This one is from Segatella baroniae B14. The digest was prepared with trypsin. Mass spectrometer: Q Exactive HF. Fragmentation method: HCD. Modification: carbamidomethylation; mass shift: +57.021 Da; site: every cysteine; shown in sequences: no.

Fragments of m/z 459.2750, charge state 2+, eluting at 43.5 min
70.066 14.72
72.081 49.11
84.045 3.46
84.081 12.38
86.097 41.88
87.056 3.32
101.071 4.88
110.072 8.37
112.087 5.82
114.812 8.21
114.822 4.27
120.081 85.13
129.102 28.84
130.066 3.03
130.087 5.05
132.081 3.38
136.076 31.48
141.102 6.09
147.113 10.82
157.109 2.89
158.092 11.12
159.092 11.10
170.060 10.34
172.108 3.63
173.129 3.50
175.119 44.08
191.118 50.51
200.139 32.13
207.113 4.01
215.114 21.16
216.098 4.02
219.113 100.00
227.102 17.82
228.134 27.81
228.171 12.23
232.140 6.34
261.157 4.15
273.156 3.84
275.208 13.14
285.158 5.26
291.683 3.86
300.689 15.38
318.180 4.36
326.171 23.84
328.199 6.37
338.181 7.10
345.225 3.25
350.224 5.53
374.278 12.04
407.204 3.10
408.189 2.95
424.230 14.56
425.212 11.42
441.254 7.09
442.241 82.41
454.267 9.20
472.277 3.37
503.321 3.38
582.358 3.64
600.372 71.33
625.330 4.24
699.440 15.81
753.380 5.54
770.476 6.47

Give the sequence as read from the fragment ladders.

The precursor is at m/z 459.2750, its charge is 2+, and its neutral mass is 916.535 Da.

Beginning at water plus a proton (19.018), read the y ions from the C-terminus:
y1 147.113: +128.095 = K
y2 275.208: +128.095 = K
y3 374.278: +99.070 = V
y4 503.321: +129.043 = E
y5 600.372: +97.051 = P
y6 699.440: +99.068 = V
y7 770.476: +71.036 = A
MH+ minus the last y ion: 147.07 = F

Start at 1.007 (a proton) and follow the b series from the N-terminus:
b2 219.113: +218.106 = a gap, perhaps A + F
b3 318.180: +99.067 = V

The spectrum matches FAVPEVKK, whose calculated mass is 916.538 Da.

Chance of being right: 0.99
Explained peaks:
70.066	P immonium
72.081	V immonium
84.045	E-H2O immonium
84.081	K-NH3 immonium
120.081	F immonium
129.102	y1-H2O
130.087	y1-NH3
147.113	y1
191.118	a2
219.113	b2
227.102	internal-PE
228.171	internal-VK
275.208	y2
291.683	y5-H2O^2
300.689	y5^2
318.180	b3
326.171	internal-VPE
350.224	y6^2
374.278	y3
454.267	internal-PEVK
503.321	y4
582.358	y5-H2O
600.372	y5
625.330	b6-H2O
699.440	y6
770.476	y7